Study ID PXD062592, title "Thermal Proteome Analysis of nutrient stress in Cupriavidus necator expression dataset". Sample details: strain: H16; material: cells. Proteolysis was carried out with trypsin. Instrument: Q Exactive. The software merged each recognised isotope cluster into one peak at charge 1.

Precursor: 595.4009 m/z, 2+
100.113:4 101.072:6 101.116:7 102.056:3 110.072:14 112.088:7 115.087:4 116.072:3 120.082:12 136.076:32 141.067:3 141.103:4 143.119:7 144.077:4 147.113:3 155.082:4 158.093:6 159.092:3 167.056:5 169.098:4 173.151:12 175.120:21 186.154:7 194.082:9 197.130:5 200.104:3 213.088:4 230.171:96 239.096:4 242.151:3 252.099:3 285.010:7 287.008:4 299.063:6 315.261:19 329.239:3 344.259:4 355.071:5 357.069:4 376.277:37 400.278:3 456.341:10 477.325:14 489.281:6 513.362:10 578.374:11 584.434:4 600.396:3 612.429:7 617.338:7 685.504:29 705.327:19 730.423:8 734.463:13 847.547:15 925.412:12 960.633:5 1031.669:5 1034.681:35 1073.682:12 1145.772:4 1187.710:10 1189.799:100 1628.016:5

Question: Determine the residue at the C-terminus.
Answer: Lysine (K).

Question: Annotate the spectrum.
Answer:
230.171 intact tag
315.261 a1
376.277 y1
456.341 b2
477.325 y2
513.362 b3
578.374 y3
584.434 a4
612.429 b4
734.463 y5
847.547 y6
1189.799 precursor

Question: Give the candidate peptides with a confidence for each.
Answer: (tmt)-LLGVTTK(tmt)
Certainty: 99%

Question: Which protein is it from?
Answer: Probable extra-cytoplasmic solute receptor (H16_A0563, Q0KE59), residues 236 to 242.

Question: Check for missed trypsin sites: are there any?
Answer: It has none.